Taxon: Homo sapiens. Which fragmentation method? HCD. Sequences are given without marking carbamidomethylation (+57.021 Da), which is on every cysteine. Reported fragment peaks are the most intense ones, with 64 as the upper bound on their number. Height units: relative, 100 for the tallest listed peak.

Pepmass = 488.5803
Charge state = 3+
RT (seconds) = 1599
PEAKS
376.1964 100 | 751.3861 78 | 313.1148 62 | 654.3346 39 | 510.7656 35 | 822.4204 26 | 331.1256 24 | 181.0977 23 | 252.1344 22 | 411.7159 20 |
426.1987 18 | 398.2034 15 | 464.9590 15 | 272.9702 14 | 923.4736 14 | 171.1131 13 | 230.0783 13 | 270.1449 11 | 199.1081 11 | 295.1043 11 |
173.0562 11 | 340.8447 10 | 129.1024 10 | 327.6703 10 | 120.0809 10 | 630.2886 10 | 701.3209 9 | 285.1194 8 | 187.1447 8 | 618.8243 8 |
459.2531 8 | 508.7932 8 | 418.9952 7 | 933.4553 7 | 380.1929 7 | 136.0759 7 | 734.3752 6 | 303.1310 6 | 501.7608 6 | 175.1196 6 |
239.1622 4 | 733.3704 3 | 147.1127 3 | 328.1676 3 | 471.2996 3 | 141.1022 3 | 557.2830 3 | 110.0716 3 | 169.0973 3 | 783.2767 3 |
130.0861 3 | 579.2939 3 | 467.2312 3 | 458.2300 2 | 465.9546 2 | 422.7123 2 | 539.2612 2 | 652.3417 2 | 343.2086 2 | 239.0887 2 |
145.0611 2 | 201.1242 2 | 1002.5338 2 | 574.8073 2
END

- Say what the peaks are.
  110.0716 → immonium H
141.1022 → int. AP-CO
145.0611 → a2
169.0973 → int. AP
171.1131 → int. PT-CO
173.0562 → b2
175.1196 → y1
181.0977 → int. PT-H2O
199.1081 → int. PT
230.0783 → b3
252.1344 → int. PTA-H2O
270.1449 → int. PTA
303.1310 → a4
313.1148 → b4-H2O
327.6703 → y6^2
331.1256 → b4
376.1964 → y7^2
411.7159 → y8^2
426.1987 → b5-H2O
501.7608 → y10-H2O^2
510.7656 → y10^2
557.2830 → y5
654.3346 → y6
733.3704 → y7-H2O
751.3861 → y7
822.4204 → y8
923.4736 → y9

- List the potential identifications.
  N(deam)GGTIPTAPPSHTGR
Est. probability: 0.99
Close rivals: nothing close